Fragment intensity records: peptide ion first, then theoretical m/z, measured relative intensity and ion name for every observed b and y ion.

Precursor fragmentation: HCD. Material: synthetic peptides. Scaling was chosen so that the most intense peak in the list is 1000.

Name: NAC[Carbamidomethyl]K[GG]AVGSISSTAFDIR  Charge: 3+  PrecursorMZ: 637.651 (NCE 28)
175.12,"50" [y1+] / 186.09,"100" [b2+] / 288.20,"430" [y2+] / 346.12,"60" [b3+] / 379.68,"30" [b6++] / 403.23,"50" [y3+]
451.71,"40" [b8++] / 550.30,"290" [y4+] / 551.77,"40" [b10++] / 621.34,"390" [y5+] / 659.29,"80" [b5+] / 722.38,"370" [y6+]
758.36,"130" [b6+] / 783.42,"50" [y14++] / 809.42,"510" [y7+] / 863.43,"90" [y15++] / 896.45,"1000" [y8+] / 902.41,"220" [b8+]
1009.53,"90" [y9+] / 1015.50,"30" [b9+] / 1102.53,"40" [b10+] / 1153.58,"100" [y11+]

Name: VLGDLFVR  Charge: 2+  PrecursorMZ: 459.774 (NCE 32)
175.12,"70" [y1+] / 213.16,"110" [b2+] / 274.19,"10" [y2+] / 410.24,"10" [y7++] / 421.26,"60" [y3+] / 534.34,"290" [y4+]
649.37,"70" [y5+] / 706.39,"1000" [y6+] / 819.47,"300" [y7+]

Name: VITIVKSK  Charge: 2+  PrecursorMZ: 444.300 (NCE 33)
147.11,"410" [y1+] / 213.16,"280" [b2+] / 234.14,"180" [y2+] / 314.21,"160" [b3+] / 338.22,"30" [y6++] / 362.24,"290" [y3+]
394.77,"30" [y7++] / 461.31,"340" [y4+] / 574.39,"200" [y5+] / 675.44,"1000" [y6+] / 788.52,"120" [y7+]

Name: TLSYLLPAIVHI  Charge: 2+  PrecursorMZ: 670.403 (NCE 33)
215.14,"500" [b2+] / 269.16,"790" [y2+] / 302.17,"210" [b3+] / 325.21,"60" [y6++] / 368.23,"270" [y3+] / 465.23,"70" [b4+]
481.31,"90" [y4+] / 552.35,"40" [y5+] / 578.32,"50" [b5+] / 649.40,"1000" [y6+] / 762.49,"370" [y7+] / 875.57,"200" [y8+]
1038.63,"120" [y9+] / 1125.67,"320" [y10+]

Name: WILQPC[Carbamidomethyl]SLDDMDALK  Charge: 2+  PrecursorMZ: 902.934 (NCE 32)
147.11,"50" [y1+] / 260.20,"40" [y2+] / 300.17,"720" [b2+] / 331.23,"60" [y3+] / 413.25,"170" [b3+] / 446.26,"50" [y4+]
541.31,"50" [b4+] / 577.30,"130" [y5+] / 584.25,"20" [y10++] / 632.78,"230" [y11++] / 692.33,"110" [y6+] / 807.36,"90" [y7+]
920.44,"50" [y8+] / 1007.47,"120" [y9+] / 1167.50,"80" [y10+] / 1264.55,"1000" [y11+] / 1392.61,"20" [y12+] / 1505.70,"110" [y13+]